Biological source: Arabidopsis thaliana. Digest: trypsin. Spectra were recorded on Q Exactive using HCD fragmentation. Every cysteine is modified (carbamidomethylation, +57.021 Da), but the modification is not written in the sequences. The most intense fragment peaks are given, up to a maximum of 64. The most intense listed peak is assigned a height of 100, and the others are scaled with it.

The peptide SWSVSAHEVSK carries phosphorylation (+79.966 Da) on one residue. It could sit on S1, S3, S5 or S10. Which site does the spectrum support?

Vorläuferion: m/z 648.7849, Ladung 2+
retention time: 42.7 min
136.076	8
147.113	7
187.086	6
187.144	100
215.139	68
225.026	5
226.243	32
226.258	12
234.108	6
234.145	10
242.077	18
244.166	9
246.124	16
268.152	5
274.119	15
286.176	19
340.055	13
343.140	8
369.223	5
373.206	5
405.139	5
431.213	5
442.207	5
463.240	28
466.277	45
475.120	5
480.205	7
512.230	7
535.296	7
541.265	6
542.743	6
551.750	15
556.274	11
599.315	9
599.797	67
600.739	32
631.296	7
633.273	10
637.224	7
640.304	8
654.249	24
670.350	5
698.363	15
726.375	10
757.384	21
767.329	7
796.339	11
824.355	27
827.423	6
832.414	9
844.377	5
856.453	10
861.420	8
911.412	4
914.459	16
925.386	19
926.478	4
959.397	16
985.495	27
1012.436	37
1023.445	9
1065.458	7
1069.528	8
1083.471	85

Compatible with b2 at 274.119, y9 2+ at 512.230 and y9 at 1023.445: S3. Not compatible: S1. With the modification on S3 there is a fit to y7 at 757.384 and y8 at 856.453; with it on S5 there is not. For y2 at 234.145, y7 at 757.384 and y8 at 856.453, S3 gives a match and placement on S10 gives none. The site of modification is S3; the peptide is SWS[+79.9663]VSAHEVSK.

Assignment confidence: 99%
What each peak is: [(147.113, "y1"), (234.145, "y2"), (246.124, "a2"), (274.119, "b2"), (343.140, "b3-H3PO4"), (442.207, "b4-H3PO4"), (463.240, "y9-H3PO4 2+"), (512.230, "y9 2+"), (599.315, "y5"), (599.797, "precursor-H3PO4 2+"), (670.350, "y6"), (757.384, "y7"), (856.453, "y8"), (1023.445, "y9")]